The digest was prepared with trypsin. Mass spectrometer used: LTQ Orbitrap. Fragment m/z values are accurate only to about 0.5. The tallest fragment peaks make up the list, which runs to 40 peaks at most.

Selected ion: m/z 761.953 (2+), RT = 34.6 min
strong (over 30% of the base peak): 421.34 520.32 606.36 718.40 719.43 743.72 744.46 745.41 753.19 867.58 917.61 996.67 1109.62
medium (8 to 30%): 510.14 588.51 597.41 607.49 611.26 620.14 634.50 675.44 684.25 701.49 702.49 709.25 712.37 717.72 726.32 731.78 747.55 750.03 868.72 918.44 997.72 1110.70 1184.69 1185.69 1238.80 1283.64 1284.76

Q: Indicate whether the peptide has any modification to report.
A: Yes, a heavy SILAC label on R8 and a heavy SILAC label on K14.

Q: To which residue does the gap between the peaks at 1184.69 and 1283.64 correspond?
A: Measured gap 98.95 versus residue mass 99.07: a match to valine (V).

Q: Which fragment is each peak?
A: 606.36 = y_6; 867.58 = y_8; 996.67 = y_9; 1109.62 = y_10; 1238.80 = y_11; 620.14 = y_11++; 684.25 = y_12++; 712.37 = y_13++; 917.61 = b_8; 1184.69 = b_11; 1283.64 = b_12; 510.14 = b_5-NH3; 753.19 = p-H2O++; 607.49 = y_6 13C; 868.72 = y_8 13C; 918.44 = b_8 13C; 997.72 = y_9 13C; 1110.70 = y_10 13C; 1185.69 = b_11 13C; 1284.76 = b_12 13C

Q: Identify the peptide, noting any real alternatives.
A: VGQEIEVR[Label:13C(6)]PGIVSK[Label:13C(6)], 0.99